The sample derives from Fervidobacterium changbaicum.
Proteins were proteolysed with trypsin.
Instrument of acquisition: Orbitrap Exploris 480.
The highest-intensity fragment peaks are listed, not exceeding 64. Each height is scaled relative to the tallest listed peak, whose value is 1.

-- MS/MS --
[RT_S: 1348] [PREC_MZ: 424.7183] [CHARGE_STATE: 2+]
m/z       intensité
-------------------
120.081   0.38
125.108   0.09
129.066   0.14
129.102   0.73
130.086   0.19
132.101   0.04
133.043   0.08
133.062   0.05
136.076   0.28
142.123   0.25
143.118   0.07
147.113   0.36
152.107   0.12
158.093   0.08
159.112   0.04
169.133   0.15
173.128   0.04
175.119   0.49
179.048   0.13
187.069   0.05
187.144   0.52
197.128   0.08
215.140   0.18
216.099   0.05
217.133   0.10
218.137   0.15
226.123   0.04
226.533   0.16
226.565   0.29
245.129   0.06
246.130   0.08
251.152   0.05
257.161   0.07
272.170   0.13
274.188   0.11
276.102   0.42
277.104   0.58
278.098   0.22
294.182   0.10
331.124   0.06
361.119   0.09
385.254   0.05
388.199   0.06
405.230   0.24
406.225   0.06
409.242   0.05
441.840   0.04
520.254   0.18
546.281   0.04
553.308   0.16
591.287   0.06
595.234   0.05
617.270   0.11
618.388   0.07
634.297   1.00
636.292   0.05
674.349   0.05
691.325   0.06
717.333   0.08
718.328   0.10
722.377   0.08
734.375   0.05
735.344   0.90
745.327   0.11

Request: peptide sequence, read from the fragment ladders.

Precursor record: m/z 424.7183 | charge 2+ | neutral mass 847.422 Da.

The y series is read from the C-terminus and starts from water plus a proton (19.018):
y1 175.119: +156.101 = R
y2 274.188: +99.069 = V
y3 405.230: +131.042 = M
y4 520.254: +115.024 = D
y5 634.297: +114.043 = N
y6 735.344: +101.047 = T
Gap between the last y ion and the whole peptide (MH+): 113.09 = L/I

The peptide comes out as LTNDMVR, calculated mass 847.422 Da. Telling L from I takes more than these masses.

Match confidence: almost certain
Peaks accounted for:
ion	m/z
y1-NH3	158.093
y1	175.119
a2	187.144
b2-H2O	197.128
b2	215.140
y2-NH3	257.161
y2	274.188
internal TND	331.124
internal NDM	361.119
y3-NH3	388.199
y3	405.230
y4	520.254
y5-NH3	617.270
y5	634.297
y6-H2O	717.333
y6-NH3	718.328
y6	735.344